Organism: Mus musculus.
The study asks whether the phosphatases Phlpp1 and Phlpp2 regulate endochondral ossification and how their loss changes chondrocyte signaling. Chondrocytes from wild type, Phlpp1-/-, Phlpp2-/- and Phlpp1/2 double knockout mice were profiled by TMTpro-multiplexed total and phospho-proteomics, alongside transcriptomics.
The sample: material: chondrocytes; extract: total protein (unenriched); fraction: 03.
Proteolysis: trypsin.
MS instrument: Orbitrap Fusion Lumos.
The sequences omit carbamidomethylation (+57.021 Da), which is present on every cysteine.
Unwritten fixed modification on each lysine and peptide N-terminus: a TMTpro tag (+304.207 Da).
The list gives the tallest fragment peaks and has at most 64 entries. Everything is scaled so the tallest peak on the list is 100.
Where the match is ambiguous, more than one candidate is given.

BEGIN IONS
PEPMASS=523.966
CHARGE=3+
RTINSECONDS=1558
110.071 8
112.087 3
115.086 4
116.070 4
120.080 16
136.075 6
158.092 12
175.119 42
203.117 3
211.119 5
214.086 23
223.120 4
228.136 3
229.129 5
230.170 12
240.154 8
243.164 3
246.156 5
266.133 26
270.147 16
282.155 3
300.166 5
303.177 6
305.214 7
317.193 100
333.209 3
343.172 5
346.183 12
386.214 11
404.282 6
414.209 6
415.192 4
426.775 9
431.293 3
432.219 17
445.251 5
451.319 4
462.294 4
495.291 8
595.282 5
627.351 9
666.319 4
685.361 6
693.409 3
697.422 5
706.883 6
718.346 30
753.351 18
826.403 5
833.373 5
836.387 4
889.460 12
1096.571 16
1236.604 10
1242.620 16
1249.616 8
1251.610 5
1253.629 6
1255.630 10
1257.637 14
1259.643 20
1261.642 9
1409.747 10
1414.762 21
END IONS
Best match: KDAQSN(deam)AAR
Assignment confidence: near certain
Elemental formula: C53[13C]14H114N16[15N]4O22 | Backbone bonds with an ion: 7 of 8 | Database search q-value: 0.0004 | Organism: Mus musculus | Neutral mass: 1568.876 Da
Peak annotations: 112.09 imm R-NH3; 158.09 y1-NH3; 175.12 y1; 229.13 y2-NH3; 246.16 y2; 300.17 y3-NH3; 305.21 cleaved tag; 317.19 y3; 414.21 y4-H2O; 415.19 y4-NH3; 426.78 b2(2+); 432.22 y4; 462.29 b3(2+); 627.35 b6(2+); 718.35 y7; 833.37 y8